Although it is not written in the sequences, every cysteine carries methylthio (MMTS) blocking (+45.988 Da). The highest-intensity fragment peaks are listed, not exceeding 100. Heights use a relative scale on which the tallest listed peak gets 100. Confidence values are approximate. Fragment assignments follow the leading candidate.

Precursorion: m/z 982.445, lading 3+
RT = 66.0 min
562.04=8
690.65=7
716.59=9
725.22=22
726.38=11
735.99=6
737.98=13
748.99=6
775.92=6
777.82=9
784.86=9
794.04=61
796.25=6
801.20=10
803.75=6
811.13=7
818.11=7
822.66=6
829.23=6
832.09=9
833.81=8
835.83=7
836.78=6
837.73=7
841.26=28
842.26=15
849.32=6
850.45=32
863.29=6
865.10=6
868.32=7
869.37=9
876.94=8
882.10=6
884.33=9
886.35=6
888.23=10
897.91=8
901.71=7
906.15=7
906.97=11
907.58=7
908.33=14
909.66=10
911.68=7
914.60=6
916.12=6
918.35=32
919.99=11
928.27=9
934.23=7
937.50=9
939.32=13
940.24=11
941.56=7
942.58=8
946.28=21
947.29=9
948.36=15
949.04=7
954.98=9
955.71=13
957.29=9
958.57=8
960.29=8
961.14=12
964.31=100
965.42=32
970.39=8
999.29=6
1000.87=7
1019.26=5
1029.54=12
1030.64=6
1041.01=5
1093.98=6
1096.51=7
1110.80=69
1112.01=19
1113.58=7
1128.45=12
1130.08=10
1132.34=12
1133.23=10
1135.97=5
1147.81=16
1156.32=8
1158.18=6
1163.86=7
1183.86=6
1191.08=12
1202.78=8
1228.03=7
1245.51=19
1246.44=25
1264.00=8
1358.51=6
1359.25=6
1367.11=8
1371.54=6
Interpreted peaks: y5 = 562.04 | y6 +Y = 725.22 | y7 +Y = 888.23 | y9 +DE = 1132.34 | y10 +I = 1245.51 | y11 +I = 1358.51 | y20^2 = 1128.45 | b15^2 = 794.04 | b16^2 +I = 850.45 | b17^2 +I = 906.97 | b18^2 +D = 964.31 | b20^2 +EY = 1110.80 | y6+i = 726.38 | y9+i = 1133.23
Candidates, best first:
1) VITNFDSGHDTDGNLIIDEYYDNTGR with an M+1 precursor [more likely than not, 70%]
2) VITNFDSGHDTDGN[Deamidated]LIIDEYYDNTGR [less likely, 10%]
3) VITN[Deamidated]FDSGHDTDGNLIIDEYYDNTGR [less likely, 5%]
Protein match: Protein-glutamine gamma-glutamyltransferase 5 (TGM5, O43548) | Position in protein: 298-323 | Precursor neutral mass: 2944.313 Da (M+1 peak)

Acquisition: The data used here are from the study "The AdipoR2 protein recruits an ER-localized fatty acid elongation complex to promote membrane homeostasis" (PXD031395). Organisms in this study: Caenorhabditis elegans and Homo sapiens. Experimental condition: material: whole worms; genotype: HA::PAQR-2 (endogenous tag); extract: anti-HA immunoprecipitate; method: Orbitrap Fusion, CID ion trap. The protease here was trypsin. These are CID spectra. Low-resolution MS/MS; allow 0.5 m/z on fragment masses.